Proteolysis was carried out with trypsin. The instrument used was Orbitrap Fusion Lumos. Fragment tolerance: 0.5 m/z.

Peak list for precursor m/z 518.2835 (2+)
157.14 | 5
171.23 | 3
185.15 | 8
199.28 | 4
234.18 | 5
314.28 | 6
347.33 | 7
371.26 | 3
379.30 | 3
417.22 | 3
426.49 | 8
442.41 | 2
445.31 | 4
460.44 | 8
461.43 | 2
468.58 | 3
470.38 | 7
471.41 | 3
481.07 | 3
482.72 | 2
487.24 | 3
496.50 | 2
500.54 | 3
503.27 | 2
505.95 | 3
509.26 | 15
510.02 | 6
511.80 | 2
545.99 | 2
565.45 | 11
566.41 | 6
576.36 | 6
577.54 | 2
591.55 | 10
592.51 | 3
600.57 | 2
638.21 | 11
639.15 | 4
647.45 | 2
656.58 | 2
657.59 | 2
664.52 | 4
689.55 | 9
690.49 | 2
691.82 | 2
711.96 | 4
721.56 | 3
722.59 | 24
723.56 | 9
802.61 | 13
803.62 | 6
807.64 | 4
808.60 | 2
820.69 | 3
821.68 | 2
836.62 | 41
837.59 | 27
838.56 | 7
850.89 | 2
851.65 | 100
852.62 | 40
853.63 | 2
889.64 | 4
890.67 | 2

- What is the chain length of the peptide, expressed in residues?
  Peptide length = 9 residues.

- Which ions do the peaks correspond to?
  [(234.18, "y(2)+"), (347.33, "y(3)+"), (460.44, "y(4)+"), (591.55, "y(5)+"), (722.59, "y(6)+"), (851.65, "y(7)+"), (185.15, "b(2)+"), (314.28, "b(3)+"), (445.31, "b(4)+"), (576.36, "b(5)+"), (689.55, "b(6)+"), (802.61, "b(7)+"), (889.64, "b(8)+"), (442.41, "y(4)-H2O+"), (157.14, "a(2)+"), (509.26, "prec-H2O++"), (461.43, "y(4)+ M+1"), (577.54, "b(5)+ M+1"), (592.51, "y(5)+ M+1"), (690.49, "b(6)+ M+1"), (723.56, "y(6)+ M+1"), (803.62, "b(7)+ M+1"), (852.62, "y(7)+ M+1"), (890.67, "b(8)+ M+1")]

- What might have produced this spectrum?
  AIEMMLLSK
Conf.: high

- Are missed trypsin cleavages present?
  None were missed.

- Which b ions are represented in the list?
  b2, b3, b4, b5, b6, b7 and b8.

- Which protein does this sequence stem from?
  Uncharacterized protein (SELMODRAFT_168461, D8R530), residues 159 to 167; number of other genes with the same peptide: 1.

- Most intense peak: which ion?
  m/z: 851.65 | Ion: y(7)+ | Description: the last 7 residues (EMMLLSK), charge 1+